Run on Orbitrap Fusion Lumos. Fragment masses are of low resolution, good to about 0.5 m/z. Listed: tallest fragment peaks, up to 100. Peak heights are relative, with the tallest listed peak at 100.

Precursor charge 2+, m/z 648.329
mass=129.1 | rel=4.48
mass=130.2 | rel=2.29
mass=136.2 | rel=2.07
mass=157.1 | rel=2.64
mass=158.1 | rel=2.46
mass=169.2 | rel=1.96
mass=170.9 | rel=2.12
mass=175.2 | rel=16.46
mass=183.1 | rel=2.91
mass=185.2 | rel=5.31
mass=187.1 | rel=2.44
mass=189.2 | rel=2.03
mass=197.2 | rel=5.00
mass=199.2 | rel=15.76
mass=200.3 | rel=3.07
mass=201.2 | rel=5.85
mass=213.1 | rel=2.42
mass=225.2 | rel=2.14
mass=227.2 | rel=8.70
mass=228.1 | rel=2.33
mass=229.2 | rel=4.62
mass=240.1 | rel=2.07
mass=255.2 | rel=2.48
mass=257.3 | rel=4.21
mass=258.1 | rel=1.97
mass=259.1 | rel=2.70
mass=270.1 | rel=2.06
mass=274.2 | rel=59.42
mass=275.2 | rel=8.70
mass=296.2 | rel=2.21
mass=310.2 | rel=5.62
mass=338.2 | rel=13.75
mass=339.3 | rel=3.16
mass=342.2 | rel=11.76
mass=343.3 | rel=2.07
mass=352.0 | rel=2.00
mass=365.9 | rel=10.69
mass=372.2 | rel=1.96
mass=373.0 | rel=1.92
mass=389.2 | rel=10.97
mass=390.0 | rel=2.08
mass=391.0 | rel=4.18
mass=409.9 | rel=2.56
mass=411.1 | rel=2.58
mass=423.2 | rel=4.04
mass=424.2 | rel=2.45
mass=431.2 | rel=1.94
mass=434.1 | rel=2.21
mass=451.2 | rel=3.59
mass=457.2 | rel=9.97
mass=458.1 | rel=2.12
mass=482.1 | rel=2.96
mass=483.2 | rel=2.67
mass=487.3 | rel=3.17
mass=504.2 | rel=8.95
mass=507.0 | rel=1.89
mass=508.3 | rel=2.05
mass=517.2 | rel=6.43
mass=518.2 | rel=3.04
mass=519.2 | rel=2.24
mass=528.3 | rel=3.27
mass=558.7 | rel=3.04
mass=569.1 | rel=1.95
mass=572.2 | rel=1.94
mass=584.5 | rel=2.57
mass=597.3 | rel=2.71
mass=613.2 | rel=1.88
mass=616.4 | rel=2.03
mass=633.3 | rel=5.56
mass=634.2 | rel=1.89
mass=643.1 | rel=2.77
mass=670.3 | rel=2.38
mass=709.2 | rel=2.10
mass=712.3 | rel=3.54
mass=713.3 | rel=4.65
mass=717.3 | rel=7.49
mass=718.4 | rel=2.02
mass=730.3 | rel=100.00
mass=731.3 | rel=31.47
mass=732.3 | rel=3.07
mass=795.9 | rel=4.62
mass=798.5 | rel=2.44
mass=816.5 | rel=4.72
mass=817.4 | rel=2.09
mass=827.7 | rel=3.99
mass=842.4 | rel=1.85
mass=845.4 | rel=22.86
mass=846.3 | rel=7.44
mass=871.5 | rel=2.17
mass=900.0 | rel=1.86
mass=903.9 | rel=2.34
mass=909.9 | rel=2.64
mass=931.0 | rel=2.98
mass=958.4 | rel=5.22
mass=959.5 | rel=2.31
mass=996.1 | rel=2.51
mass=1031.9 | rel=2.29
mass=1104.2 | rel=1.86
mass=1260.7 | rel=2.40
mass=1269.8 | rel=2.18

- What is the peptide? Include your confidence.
  [Ammonia-loss]-QLLIDPEDDVR [very high]

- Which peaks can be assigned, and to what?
  * 157.1 = y1-H2O
* 175.2 = y1
* 197.2 = a2
* 225.2 = b2
* 274.2 = y2
* 310.2 = a3
* 338.2 = b3
* 365.9 = y6++
* 372.2 = y3-NH3
* 389.2 = y3
* 390.0 = y3 iso1
* 451.2 = b4
* 487.3 = y4-NH3
* 504.2 = y4
* 633.3 = y5
* 634.2 = y5 iso1
* 712.3 = y6-H2O
* 713.3 = y6-NH3
* 730.3 = y6
* 731.3 = y6 iso1
* 845.4 = y7
* 846.3 = y7 iso1
* 958.4 = y8
* 959.5 = y8 iso1

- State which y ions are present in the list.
  y1, y2, y3, y4, y5, y6, y7 and y8.

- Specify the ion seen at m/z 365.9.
  The ion at m/z 365.9 is y6++, corresponding to the last 6 residues (PEDDVR), charge 2+.

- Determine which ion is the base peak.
  The ion observed at m/z 730.3 is y6. It represents the last 6 residues (PEDDVR), charge 1+.